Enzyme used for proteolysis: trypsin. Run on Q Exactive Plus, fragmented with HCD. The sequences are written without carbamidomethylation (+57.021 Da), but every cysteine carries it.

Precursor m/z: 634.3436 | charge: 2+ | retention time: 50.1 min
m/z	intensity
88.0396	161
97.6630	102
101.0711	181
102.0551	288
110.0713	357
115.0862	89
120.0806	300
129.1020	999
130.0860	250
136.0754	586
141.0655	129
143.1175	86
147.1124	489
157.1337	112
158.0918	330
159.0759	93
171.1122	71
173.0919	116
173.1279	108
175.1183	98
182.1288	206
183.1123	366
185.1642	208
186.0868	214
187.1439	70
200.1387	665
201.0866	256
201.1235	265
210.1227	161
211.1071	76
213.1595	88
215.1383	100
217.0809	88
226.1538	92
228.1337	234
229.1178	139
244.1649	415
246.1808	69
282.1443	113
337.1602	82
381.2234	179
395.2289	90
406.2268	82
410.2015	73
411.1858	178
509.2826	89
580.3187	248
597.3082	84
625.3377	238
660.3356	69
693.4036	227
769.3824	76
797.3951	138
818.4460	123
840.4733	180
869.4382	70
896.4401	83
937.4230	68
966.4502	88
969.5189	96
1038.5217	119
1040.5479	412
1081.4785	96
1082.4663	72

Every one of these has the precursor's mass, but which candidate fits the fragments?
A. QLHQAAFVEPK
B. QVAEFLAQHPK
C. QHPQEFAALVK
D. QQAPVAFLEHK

Final answer: B, QVAEFLAQHPK. The b and y ions that match come to 2 for A, 10 for B, 2 for C and 1 for D.

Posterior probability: 99%
Peaks accounted for:
101.0711: a1
102.0551: immonium E
110.0713: immonium H
120.0806: immonium F
129.1020: y1-18
130.0860: y1-17
143.1175: int. VA-28
147.1124: y1
171.1122: int. VA
173.0919: int. AE-28
200.1387: a2
201.0866: int. AE
210.1227: b2-18
211.1071: b2-17
226.1538: y2-18
228.1337: b2
244.1649: y2
282.1443: b3-17
337.1602: int. AQH
381.2234: y3
410.2015: b4-18
411.1858: b4-17
509.2826: y4
580.3187: y5
625.3377: p-18(2+)
693.4036: y6
840.4733: y7
969.5189: y8
1040.5479: y9